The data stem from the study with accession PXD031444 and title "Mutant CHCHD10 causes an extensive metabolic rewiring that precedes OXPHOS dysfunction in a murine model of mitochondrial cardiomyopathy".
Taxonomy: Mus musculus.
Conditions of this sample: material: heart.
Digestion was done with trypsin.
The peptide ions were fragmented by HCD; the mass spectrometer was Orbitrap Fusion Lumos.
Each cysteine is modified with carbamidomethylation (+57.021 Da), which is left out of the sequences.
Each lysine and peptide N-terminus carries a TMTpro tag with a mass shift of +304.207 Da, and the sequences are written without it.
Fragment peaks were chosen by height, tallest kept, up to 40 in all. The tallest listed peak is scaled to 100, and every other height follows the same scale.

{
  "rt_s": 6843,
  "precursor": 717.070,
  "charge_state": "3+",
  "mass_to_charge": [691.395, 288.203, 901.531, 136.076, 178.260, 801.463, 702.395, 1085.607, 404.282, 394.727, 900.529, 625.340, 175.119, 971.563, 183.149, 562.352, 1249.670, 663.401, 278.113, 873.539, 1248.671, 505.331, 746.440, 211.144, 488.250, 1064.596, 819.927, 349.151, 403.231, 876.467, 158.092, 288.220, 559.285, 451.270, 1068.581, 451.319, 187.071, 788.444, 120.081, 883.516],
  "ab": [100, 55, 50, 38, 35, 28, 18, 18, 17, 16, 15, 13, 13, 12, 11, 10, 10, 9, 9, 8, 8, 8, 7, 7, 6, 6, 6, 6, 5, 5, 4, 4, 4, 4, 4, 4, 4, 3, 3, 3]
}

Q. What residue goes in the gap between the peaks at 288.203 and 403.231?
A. Here the gap is 115.028, a match for aspartate (D) with its residue mass of 115.027.

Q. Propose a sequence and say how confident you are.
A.
- VTGEPLYNAVVWLDLR (confident, 99%)

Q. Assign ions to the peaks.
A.
mz,ion
136.076,immonium Y
158.092,y1-NH3
175.119,y1
183.149,int PL-CO
187.071,int GE
211.144,int PL
278.113,int YN
288.203,y2
349.151,int YNA
403.231,y3
404.282,b1
488.250,int PLYN
505.331,b2
559.285,int PLYNA
562.352,b3
663.401,a4
691.395,b4
702.395,y5
788.444,b5
801.463,y6
873.539,a6
883.516,b6-H2O
900.529,y7
901.531,b6
971.563,y8
1064.596,b7
1068.581,y9-NH3
1085.607,y9
1248.671,y10
1249.670,b9

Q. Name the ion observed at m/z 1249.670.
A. The ion b9 accounts for m/z 1249.670: the first 9 residues (VTGEPLYNA), charge 1+.